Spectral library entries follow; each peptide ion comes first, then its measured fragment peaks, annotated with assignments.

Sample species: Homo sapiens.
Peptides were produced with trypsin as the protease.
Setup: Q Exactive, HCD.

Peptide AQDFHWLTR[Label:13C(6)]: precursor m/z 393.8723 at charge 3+
101.072 5 immonium Q
104.036 4
107.759 4
110.065 6
110.072 100 immonium H
120.081 65 immonium F
126.088 5
129.103 10
136.076 17
137.104 5
137.117 4
138.067 4
142.670 4
149.023 27
151.029 16
155.083 4
155.127 8
159.092 19 immonium W
164.113 5 y1-NH3
166.050 6
167.033 5
168.038 5
170.060 9
173.129 5
175.120 11
181.140 31 y1
183.077 13 b2-NH3
187.144 31
199.181 7
200.104 9 b2
219.151 6
226.083 5
233.165 5
233.644 11
235.110 12
251.149 5
252.109 8
280.208 5
282.187 25 y2
285.135 10 int FH
289.157 8
358.290 5
359.708 42 y5²⁺
367.277 6
382.152 11
382.858 6
400.163 11 int DFH
433.243 18 y6²⁺
466.277 5
483.198 13
490.754 10 y7²⁺
511.192 10
514.065 5
545.783 8 y8-H2O²⁺
546.275 29 y8-NH3²⁺
571.369 18
580.349 6
581.353 83 y4
718.407 17 y5
Est. probability: 0.99

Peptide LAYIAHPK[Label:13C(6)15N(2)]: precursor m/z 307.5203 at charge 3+
108.119 1
110.072 24 immonium H
119.050 3
136.076 100 immonium Y
137.104 7
137.117 10 y1-H2O
138.067 2
147.045 1
155.127 19 y1
157.134 49 a2
166.062 1
175.120 2
181.109 4 int AH-CO
185.129 11 b2
186.123 1
192.077 3
207.113 43
209.104 13 int AH
227.176 1
234.170 7 y2-H2O
235.106 9
249.160 26 int YI-CO
251.179 2
252.180 45 y2
277.155 4 int YI
278.199 1
287.184 2 y5²⁺
288.204 1
300.181 1
304.178 3
318.191 11
322.188 28 int IAH
348.194 2 b3
353.218 2
355.181 2
360.204 1 y6-NH3²⁺
368.715 2 y6²⁺
371.229 3 y3-H2O
389.240 7 y3
431.276 17
451.268 2
457.257 2
460.277 25 y4
485.252 2 int YIAH
498.258 1
544.360 3
572.359 1
573.361 30 y5
612.301 2
736.426 4 y6
Est. probability: 0.99

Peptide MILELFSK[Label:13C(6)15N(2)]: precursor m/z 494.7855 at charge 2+
104.053 29 immonium M
110.072 3
120.081 9 immonium F
136.076 1
137.104 2
137.117 6 y1-H2O
143.118 4
155.127 6 y1
159.092 2
167.020 16
169.134 2
170.060 2
172.116 32
175.119 2
181.139 1
197.129 1
199.181 4 int IL-CO
201.124 1
215.139 4 int LE-CO
217.137 100 a2
224.150 3 y2-H2O
227.176 2 int IL
233.166 3 int LF-CO
235.108 2 int FS
242.159 18 y2
243.134 19 int LE
245.132 16 b2
261.161 2 int LF
348.191 1 int LFS
356.218 14 int ILE
358.218 1 b3
371.217 2 y3-H2O
389.228 16 y3
390.198 1
435.273 2
458.265 1
459.220 1
469.304 1 int ILEL
475.292 2
477.233 2 int ELFS
502.313 14 y4
503.310 3
550.295 2
613.348 3 y5-H2O
631.356 12 y5
663.381 2
702.374 2
743.432 3
744.439 48 y6
823.416 9
852.498 1
857.523 8 y7
Est. probability: 0.99

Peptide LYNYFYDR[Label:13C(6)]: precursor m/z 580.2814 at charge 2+
101.071 13
104.053 9
110.072 39
120.081 59 immonium F
129.103 21
130.087 6
134.994 6
136.076 100 immonium Y
137.104 7
137.117 10
141.126 5
142.769 5
143.082 7
143.118 8
147.114 10
155.082 6
155.128 12
157.134 6
159.130 5
167.020 6
169.135 6
171.150 7
173.129 11
175.120 7
181.139 33 y1
183.150 7
185.166 7
187.145 8
199.182 8
201.124 21
207.113 9
209.581 6
214.119 8
215.140 9
216.099 10
219.150 27
229.120 8
235.108 5
243.135 10
247.145 36
249.160 54 a2
250.119 6 int YN-CO
274.120 5
277.156 16 b2
278.114 7 int YN
278.193 7
283.144 8
300.156 6
303.073 5
333.179 7
342.472 5
346.212 7
381.338 5
391.199 7 b3
412.244 6
441.251 6
459.230 9 y3
493.279 7
563.291 6
587.296 7
606.298 22 y4
612.326 6
619.370 7
620.354 8
653.330 6
668.345 6
684.343 25
688.395 11
751.384 8
769.361 16 y5
815.395 9
866.368 9
883.404 58 y6
928.494 8
1046.458 14
1084.500 6
Est. probability: 0.99